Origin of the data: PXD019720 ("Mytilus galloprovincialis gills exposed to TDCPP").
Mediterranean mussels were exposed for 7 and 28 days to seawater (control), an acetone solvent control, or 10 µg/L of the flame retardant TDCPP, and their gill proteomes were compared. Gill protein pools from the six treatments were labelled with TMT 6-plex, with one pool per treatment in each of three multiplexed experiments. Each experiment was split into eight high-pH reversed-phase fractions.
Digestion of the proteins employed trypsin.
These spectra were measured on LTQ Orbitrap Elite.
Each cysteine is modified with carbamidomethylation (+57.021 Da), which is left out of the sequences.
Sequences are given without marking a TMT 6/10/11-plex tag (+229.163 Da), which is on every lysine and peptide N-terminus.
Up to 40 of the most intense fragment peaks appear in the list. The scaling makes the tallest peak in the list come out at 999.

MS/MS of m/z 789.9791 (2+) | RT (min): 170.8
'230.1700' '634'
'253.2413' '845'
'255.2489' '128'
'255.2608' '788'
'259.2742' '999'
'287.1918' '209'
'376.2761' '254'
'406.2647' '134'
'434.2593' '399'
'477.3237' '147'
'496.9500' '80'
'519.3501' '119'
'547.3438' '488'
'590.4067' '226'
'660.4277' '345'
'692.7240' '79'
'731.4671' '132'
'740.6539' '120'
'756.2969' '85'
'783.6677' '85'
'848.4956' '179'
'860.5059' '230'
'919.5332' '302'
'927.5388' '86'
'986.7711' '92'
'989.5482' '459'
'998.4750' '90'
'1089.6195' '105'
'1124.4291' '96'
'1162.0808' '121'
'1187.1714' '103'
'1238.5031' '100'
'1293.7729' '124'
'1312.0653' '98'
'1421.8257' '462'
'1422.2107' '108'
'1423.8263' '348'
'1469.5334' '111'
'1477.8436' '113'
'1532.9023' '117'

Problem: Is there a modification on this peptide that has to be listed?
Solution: No, none.

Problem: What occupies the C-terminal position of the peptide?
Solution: Lysine (K).

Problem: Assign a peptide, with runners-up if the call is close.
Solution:
1. GFLLAEELTK | 0.99

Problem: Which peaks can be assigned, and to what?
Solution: 376.2761: y1, 477.3237: y2, 590.4067: y3, 848.4956: y5, 919.5332: y6, 287.1918: b1, 434.2593: b2, 547.3438: b3, 660.4277: b4, 731.4671: b5, 860.5059: b6, 989.5482: b7, 406.2647: a2, 519.3501: a3, 230.1700: intact tag

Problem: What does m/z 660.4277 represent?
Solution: Ion b4 is the peak at m/z 660.4277: the first 4 residues (GFLL), charge 1+.

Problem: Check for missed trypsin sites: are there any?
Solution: Zero missed sites.

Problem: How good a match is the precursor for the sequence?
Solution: Error in ppm: +0.1 (calculated m/z 789.9790).